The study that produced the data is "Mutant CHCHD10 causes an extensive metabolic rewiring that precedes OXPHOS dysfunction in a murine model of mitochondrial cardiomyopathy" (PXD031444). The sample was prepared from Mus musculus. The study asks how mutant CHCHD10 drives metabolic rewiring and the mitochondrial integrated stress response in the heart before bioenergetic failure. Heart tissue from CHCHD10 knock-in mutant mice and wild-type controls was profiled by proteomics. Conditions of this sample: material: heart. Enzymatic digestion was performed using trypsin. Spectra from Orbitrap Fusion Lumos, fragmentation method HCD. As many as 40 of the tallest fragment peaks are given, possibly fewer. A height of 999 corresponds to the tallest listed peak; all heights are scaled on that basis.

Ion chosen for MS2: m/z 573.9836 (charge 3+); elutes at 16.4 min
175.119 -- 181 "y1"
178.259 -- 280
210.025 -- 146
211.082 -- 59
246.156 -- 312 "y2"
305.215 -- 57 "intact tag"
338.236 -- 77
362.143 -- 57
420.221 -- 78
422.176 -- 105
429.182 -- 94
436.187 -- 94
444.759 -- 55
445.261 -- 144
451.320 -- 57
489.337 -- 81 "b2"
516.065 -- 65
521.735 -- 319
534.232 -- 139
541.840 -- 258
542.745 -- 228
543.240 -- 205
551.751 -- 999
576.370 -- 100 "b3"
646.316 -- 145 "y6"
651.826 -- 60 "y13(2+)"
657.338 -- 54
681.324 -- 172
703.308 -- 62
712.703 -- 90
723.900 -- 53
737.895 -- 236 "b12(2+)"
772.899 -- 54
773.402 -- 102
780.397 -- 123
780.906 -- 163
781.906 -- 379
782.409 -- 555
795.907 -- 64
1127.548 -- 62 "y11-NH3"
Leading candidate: (+304.21)-LASPGTSRPSSEAR
How sure: 90%
Modifications: a TMTpro tag on the N-terminus; Molecular formula: C65[13C]7H123N21[15N]2O25; Calculated mass: 1718.9236 Da; Precursor mass error: +3.1 ppm; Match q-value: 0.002; Order not shown by the fragments: P4-R8, P9-E12